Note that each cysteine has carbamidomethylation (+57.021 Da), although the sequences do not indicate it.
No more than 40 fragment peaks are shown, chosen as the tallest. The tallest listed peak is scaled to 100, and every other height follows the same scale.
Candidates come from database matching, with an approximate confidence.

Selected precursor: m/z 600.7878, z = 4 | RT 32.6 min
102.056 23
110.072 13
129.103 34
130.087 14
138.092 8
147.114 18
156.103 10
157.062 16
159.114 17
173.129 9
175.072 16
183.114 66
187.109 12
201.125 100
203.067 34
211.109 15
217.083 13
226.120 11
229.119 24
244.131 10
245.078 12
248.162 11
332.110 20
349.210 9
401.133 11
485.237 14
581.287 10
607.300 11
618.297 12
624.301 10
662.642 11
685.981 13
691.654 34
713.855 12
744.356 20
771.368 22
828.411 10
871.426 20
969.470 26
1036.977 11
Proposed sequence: EVVSDESIDKQNSPQHEETTK
Estimated confidence: confident, 99%
Modified residues: none
Elemental formula: C98H158N28O42
Precursor error: +5.5 ppm
Share of listed intensity explained: 80%
Backbone bonds with an ion: 13 of 20
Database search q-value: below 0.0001
Protein match: Copper transport protein CTR1 (CTR1, Q59NP1)
Protein positions: 153-173
Taxon: Candida albicans
Measured neutral mass: 2399.122 Da
Peak assignments:
102.056 23 a1
110.072 13 H immonium
129.103 34 y1-H2O
130.087 14 y1-NH3
138.092 8 ?
147.114 18 y1
156.103 10 ?
157.062 16 ?
159.114 17 int(VS-CO)
173.129 9 ?
175.072 16 int(SD-CO)
183.114 66 ?
187.109 12 int(VS)
201.125 100 a2
203.067 34 int(SD)
211.109 15 b2-H2O
217.083 13 int(ES)
226.120 11 int(PQ)
229.119 24 b2
244.131 10 int(DK)
245.078 12 int(DE)
248.162 11 y2
332.110 20 int(SDE)
349.210 9 y3
401.133 11 ?
485.237 14 y8(2+)
581.287 10 y15(3+)
607.300 11 y5
618.297 12 ?
624.301 10 y16(3+)
662.642 11 y17(3+)
685.981 13 ?
691.654 34 y18(3+)
713.855 12 y12(2+)
744.356 20 y6
771.368 22 y13(2+)
828.411 10 ?
871.426 20 y15(2+)
969.470 26 y8
1036.977 11 y18(2+)

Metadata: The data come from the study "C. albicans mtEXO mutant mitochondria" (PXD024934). This one is from Candida albicans. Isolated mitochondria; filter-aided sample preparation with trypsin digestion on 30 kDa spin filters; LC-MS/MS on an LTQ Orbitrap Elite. Recorded for this sample: material: isolated mitochondria; extract: FASP trypsin digest. The peptides result from digestion with trypsin. Spectra were recorded on LTQ Orbitrap Elite using HCD fragmentation.